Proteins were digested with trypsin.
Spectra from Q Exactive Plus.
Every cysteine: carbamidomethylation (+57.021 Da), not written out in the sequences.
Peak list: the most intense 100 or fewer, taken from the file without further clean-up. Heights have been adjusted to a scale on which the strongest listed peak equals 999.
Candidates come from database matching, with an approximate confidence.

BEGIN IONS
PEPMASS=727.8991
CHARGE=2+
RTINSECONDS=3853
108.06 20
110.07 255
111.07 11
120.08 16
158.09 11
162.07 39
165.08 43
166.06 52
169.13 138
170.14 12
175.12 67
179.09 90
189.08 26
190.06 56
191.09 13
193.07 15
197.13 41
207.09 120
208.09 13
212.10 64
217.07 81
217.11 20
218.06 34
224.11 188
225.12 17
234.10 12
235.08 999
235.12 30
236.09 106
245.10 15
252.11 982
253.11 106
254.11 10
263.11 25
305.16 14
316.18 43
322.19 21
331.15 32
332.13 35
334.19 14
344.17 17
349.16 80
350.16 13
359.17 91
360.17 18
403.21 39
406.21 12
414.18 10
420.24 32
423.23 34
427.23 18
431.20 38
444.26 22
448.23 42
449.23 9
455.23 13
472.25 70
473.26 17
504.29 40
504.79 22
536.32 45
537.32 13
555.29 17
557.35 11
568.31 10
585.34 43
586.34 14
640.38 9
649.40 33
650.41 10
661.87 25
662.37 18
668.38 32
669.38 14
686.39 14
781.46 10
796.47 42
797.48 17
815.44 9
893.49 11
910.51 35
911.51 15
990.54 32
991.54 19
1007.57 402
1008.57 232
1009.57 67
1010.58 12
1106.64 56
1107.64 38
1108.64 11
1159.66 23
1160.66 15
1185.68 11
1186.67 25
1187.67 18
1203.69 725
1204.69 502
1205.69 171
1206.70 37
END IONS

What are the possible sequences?
1. NHPVPNFLLTFR (prob. 99%)

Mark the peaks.
110.07 is imm. H, 111.07 is imm. H M+1, 120.08 is imm. F, 158.09 is y1-NH3, 169.13 is PV-CO internal, 170.14 is PV-CO internal M+1, 175.12 is y1, 197.13 is PV internal, 212.10 is PN internal, 224.11 is a2, 225.12 is a2 M+1, 234.10 is b2-H2O, 235.08 is b2-NH3, 235.12 is HP internal, 236.09 is b2-NH3 M+1, 252.11 is b2, 253.11 is b2 M+1, 254.11 is b2 M+2, 305.16 is y2-NH3, 322.19 is y2, 331.15 is b3-H2O, 332.13 is b3-NH3, 334.19 is HPV internal, 349.16 is b3, 350.16 is b3 M+1, 359.17 is PNF internal, 360.17 is PNF internal M+1, 406.21 is y3-NH3, 420.24 is a4, 423.23 is y3, 431.20 is b4-NH3, 448.23 is b4, 449.23 is b4 M+1, 472.25 is PNFL internal, 473.26 is PNFL internal M+1, 504.29 is y8^2, 504.79 is y8^2 M+1, 536.32 is y4, 537.32 is y4 M+1, 555.29 is PVPNF internal, 585.34 is PNFLL internal, 586.34 is PNFLL internal M+1, 649.40 is y5, 650.41 is y5 M+1, 661.87 is y11-H2O^2, 662.37 is y11-H2O^2 M+1, 668.38 is PVPNFL internal, 669.38 is PVPNFL internal M+1, 686.39 is PNFLLT internal, 796.47 is y6, 797.48 is y6 M+1, 893.49 is y7-NH3, 910.51 is y7, 911.51 is y7 M+1, 990.54 is y8-NH3, 991.54 is y8-NH3 M+1, 1007.57 is y8, 1008.57 is y8 M+1, 1009.57 is y8 M+2, 1010.58 is y8 M+3, 1106.64 is y9, 1107.64 is y9 M+1, 1108.64 is y9 M+2, 1185.68 is y10-H2O, 1186.67 is y10-NH3, 1187.67 is y10-NH3 M+1, 1203.69 is y10, 1204.69 is y10 M+1, 1205.69 is y10 M+2, 1206.70 is y10 M+3

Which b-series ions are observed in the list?
b2, b3 and b4.